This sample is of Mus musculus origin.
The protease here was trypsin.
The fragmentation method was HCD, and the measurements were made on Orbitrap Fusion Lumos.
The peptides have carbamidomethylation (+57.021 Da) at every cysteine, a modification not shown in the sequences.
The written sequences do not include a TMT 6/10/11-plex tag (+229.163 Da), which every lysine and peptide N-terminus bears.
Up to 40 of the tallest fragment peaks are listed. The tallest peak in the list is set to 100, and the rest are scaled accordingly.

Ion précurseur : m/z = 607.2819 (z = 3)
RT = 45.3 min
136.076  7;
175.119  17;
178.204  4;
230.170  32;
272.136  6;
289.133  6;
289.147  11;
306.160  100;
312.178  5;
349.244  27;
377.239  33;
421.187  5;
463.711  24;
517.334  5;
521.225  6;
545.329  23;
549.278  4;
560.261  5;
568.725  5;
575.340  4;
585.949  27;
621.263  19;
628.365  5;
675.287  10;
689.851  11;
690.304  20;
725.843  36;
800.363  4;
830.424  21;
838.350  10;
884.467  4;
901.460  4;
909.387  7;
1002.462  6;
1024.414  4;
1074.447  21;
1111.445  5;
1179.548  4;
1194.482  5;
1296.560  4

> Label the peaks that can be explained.
175.119 = y1+ +R, 306.160 = y2+ +M, 421.187 = y3+ +D, 289.147 = y4++ +R, 463.711 = y7++ +AYD, 521.225 = y8++ +D, 377.239 = b1+ +F, 545.329 = b3+ +PA, 289.133 = y2-NH3+, 560.261 = y4-NH3+, 675.287 = y5-NH3+, 838.350 = y6-NH3+, 909.387 = y7-NH3+, 1024.414 = y8-NH3+, 1111.445 = y9-NH3+, 628.365 = b4-CH4SO+, 830.424 = b6-CH4SO+, 901.460 = b7-CH4SO+, 1179.548 = b9-CH4SO+, 349.244 = a1+, 517.334 = a3+, 585.949 = p-CH4SO+++, 272.136 = internal DR, 136.076 = Imm-Y, 230.170 = tag ion

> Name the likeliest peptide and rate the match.
FPAM[Oxidation]SDAYDRDMR
Confidence: 0.99
Competing matches: nothing close

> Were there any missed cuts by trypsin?
1: after R10.

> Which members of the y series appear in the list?
y1, y2, y3, y4, y7 and y8.

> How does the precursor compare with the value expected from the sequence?
The calculated value is m/z 607.2817, and the resulting error is +0.4 ppm.